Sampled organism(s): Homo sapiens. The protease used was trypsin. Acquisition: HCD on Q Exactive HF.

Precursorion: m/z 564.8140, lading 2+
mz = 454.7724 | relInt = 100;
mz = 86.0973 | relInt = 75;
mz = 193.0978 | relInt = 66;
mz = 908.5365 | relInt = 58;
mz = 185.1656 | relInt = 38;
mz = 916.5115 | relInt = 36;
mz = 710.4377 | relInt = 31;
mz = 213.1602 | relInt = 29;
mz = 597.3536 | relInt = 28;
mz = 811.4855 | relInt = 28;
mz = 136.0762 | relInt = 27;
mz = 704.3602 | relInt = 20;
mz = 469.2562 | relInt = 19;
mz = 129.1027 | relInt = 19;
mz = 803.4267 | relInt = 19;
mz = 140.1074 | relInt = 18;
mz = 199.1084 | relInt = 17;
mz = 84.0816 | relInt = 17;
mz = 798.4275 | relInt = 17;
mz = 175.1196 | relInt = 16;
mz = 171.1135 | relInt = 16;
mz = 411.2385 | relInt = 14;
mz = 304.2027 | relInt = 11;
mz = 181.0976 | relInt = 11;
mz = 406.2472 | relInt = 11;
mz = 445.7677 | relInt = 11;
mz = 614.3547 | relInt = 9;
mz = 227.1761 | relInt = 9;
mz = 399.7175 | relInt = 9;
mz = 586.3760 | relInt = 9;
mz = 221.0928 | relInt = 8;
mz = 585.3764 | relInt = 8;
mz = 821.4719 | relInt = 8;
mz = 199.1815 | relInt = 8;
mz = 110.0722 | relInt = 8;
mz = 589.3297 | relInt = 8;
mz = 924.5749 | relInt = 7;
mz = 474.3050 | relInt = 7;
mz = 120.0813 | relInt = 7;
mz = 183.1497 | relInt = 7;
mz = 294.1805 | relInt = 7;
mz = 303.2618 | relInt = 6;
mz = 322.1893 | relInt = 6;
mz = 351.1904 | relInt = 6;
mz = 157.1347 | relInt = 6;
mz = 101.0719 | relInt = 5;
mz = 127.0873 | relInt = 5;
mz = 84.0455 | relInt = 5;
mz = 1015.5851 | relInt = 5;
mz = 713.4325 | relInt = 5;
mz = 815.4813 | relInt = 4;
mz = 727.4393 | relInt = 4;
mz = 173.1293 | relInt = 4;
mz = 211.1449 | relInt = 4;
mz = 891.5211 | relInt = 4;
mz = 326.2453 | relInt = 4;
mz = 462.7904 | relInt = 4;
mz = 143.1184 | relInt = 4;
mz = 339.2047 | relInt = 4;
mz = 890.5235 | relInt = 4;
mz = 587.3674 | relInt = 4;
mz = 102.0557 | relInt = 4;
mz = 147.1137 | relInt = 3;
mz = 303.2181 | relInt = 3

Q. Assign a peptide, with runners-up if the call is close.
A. GYPTIKFFR
Confidence in the match: near certain, 99%

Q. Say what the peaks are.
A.
84.0816: imm(K-NH3)
86.0973: imm(L/I)
120.0813: imm(F)
136.0762: imm(Y)
171.1135: PT-CO internal
175.1196: y1
181.0976: PT-H2O internal
193.0978: a2
199.1084: PT internal
221.0928: b2
322.1893: y2
406.2472: y6²⁺
445.7677: y7-H2O²⁺
454.7724: y7²⁺
469.2562: y3
597.3536: y4
710.4377: y5
811.4855: y6
890.5235: y7-H2O
908.5365: y7

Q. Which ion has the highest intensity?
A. The peak at m/z 454.7724 belongs to y7²⁺, i.e. the last 7 residues (PTIKFFR), charge 2+.

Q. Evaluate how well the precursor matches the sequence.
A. theoretical_mz=564.8137; error=+0.6 ppm.

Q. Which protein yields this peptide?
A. Protein disulfide-isomerase (P4HB, P07237), residues 98 to 106.